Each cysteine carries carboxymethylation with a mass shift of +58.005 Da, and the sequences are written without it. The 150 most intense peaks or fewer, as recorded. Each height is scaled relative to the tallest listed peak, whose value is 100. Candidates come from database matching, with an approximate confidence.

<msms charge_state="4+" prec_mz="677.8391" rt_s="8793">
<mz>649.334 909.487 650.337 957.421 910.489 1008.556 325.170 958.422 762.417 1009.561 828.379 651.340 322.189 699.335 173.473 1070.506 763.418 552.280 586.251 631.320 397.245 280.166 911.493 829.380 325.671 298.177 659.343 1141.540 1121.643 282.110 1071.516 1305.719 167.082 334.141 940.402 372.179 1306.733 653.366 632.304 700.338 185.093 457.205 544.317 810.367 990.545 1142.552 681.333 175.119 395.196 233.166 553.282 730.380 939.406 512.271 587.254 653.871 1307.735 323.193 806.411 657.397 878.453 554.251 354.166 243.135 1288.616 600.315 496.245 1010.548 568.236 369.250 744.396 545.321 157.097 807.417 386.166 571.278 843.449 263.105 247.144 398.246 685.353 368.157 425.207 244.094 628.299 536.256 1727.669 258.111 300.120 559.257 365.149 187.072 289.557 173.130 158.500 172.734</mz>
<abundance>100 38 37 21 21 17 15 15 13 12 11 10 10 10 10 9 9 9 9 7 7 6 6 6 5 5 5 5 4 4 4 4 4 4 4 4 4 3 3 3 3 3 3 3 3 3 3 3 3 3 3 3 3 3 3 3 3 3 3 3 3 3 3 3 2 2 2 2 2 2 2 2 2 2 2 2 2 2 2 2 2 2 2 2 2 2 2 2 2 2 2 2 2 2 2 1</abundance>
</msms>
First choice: AADQAELEEIAFDPSLVFIPTEFR
Assignment confidence: 0.99
Modifications: none
Formula: C124H186N28O40
Precursor error: -4.0 ppm
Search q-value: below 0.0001
Measured neutral mass: 2707.327 Da
Residues whose order the peaks leave open: A1-D3, P14-S15, T21-E22
Marked peaks: {"175.12": "y(1)", "322.19": "y(2)", "552.28": "y(4)", "649.33": "y(5)", "325.17": "y(5)^2", "762.42": "y(6)", "909.49": "y(7)", "1008.56": "y(8)", "1121.64": "y(9)", "1305.72": "y(11)", "653.37": "y(11)^2", "258.11": "b(3)", "386.17": "b(4)", "457.21": "b(5)", "586.25": "b(6)", "699.34": "b(7)", "828.38": "b(8)", "957.42": "b(9)", "1070.51": "b(10)", "1141.54": "b(11)", "1288.62": "b(12)", "631.32": "y(5)-H2O", "632.30": "y(5)-NH3", "990.55": "y(8)-H2O", "368.16": "b(4)-H2O", "568.24": "b(6)-H2O", "810.37": "b(8)-H2O", "939.41": "b(9)-H2O", "940.40": "b(9)-NH3", "157.10": "int PS-CO", "167.08": "int PS-H2O", "185.09": "int PS", "187.07": "int AD", "243.14": "int EL", "244.09": "int DQ", "247.14": "int VF", "263.11": "int FD", "280.17": "int PSL-H2O", "282.11": "int DPS-H2O", "298.18": "int PSL", "300.12": "int DPS", "334.14": "int AFD", "354.17": "int ELE-H2O", "372.18": "int ELE", "397.25": "int PSLV", "544.32": "int PSLVF", "657.40": "int PSLVFI", "323.19": "y(2) 13C", "325.67": "y(5)^2 13C", "398.25": "int PSLV 13C", "545.32": "int PSLVF 13C", "553.28": "y(4) 13C", "587.25": "b(6) 13C", "650.34": "y(5) 13C", "651.34": "y(5) 13C2", "653.87": "y(11)^2 13C", "700.34": "b(7) 13C", "763.42": "y(6) 13C", "829.38": "b(8) 13C", "910.49": "y(7) 13C", "911.49": "y(7) 13C2", "958.42": "b(9) 13C", "1009.56": "y(8) 13C", "1071.52": "b(10) 13C", "1142.55": "b(11) 13C", "1306.73": "y(11) 13C", "1307.74": "y(11) 13C2"}

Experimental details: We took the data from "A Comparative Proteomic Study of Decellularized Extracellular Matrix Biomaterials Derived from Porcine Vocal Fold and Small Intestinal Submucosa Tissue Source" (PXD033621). The biological material was derived from Sus scrofa. Sample details: material: vocal fold; treatment: decellularized. Digestion protease: trypsin. Instrument | Orbitrap Fusion.